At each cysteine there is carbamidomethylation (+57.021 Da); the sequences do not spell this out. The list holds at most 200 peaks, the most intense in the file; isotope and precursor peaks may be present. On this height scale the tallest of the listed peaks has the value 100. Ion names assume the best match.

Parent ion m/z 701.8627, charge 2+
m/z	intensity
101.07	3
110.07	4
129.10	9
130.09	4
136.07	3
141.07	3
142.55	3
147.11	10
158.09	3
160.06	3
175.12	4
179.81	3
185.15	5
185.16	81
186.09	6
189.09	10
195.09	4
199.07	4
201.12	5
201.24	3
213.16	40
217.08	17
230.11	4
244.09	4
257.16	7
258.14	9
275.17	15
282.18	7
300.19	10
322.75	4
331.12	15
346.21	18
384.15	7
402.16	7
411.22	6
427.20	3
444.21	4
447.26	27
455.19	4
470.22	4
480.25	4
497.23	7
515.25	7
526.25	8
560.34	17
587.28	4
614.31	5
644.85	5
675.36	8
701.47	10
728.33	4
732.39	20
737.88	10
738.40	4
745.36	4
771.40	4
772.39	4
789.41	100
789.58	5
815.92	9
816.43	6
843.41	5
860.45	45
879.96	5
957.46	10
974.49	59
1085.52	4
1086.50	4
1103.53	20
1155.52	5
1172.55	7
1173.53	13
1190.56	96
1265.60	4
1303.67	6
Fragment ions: y1 +K 147.11 | y2 +Q 275.17 | y3 +A 346.21 | y4 +T 447.26 | y5 +L 560.34 | y6 +D 675.36 | y7 +G 732.39 | y8 +G 789.41 | y9 +A 860.45 | y10 +N 974.49 | y11 +E 1103.53 | y12 +S 1190.56 | b2 +VL 213.16 | b3 +S 300.19 | b6 +ENA 614.31 | y1-H2O 129.10 | y1-NH3 130.09 | y2-H2O 257.16 | y2-NH3 258.14 | y8-H2O 771.40 | y8-NH3 772.39 | y10-NH3 957.46 | y11-H2O 1085.52 | y11-NH3 1086.50 | y12-H2O 1172.55 | y12-NH3 1173.53 | y12-NH3^2+ 587.28 | b3-H2O 282.18 | b4-H2O 411.22 | b5-NH3 526.25 | a2 185.16 | int. NA-CO 158.09 | int. NA 186.09 | int. SE-CO 189.09 | int. SE-H2O 199.07 | int. LS 201.12 | int. SE 217.08 | int. EN 244.09 | int. SEN 331.12 | int. SENA 402.16 | int. LSEN 444.21 | immonium Q 101.07
Suggested sequence: VLSENAGGDLTAQK, probability 99%
Formula: C58H99N17O23
Calculated mass: 1401.7100 Da
Error: +0.6 ppm
Bond coverage: 12 of 13
Source protein: Dynein heavy chain, cytoplasmic (TGME49_294550, S8FCG7)
Location: 534-547
Species: Toxoplasma gondii
Residues whose order the peaks leave open: V1-L2

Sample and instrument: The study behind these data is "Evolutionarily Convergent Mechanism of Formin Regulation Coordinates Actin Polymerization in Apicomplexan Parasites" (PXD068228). Material from Toxoplasma gondii ME49 was analysed. Recorded for this sample: strain: ME49; extract: in-gel tryptic digest. Cleavage enzyme: trypsin. These spectra were measured on Orbitrap Eclipse.